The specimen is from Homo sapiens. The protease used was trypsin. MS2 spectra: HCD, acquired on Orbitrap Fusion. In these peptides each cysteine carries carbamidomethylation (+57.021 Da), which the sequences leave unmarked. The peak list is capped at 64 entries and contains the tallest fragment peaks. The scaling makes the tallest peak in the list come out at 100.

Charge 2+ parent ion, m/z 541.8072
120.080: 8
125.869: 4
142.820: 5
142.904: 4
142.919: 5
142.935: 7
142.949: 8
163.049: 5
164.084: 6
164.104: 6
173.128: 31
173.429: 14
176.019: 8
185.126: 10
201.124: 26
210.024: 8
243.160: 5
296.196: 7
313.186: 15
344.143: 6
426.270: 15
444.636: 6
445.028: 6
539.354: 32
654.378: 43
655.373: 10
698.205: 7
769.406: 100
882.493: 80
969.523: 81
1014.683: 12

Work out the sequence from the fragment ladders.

Precursor (2+) at m/z 541.8072: neutral mass 1081.600 Da.

y series from the C-terminal end, starting value H2O + H+ (19.018):
y1 185.126: +166.108 = R(+10.01)
y2 313.186: +128.060 = Q
y3 426.270: +113.084 = L/I
y4 539.354: +113.084 = L/I
y5 654.378: +115.024 = D
y6 769.406: +115.028 = D
y7 882.493: +113.087 = L/I
y8 969.523: +87.030 = S
From the final y ion to the whole peptide (MH+): 113.08 = L/I

The peptide that matches is LSLDDLLQR[+10.0083], with a calculated mass of 1081.601 Da. Note that the steps do not separate L from I.

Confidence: 0.99
Peak identities:
mz,ion
173.128,a(2)
185.126,y(1)
201.124,b(2)
296.196,b(3)-H2O
313.186,y(2)
344.143,int(LDD)
426.270,y(3)
539.354,y(4)
654.378,y(5)
769.406,y(6)
882.493,y(7)
969.523,y(8)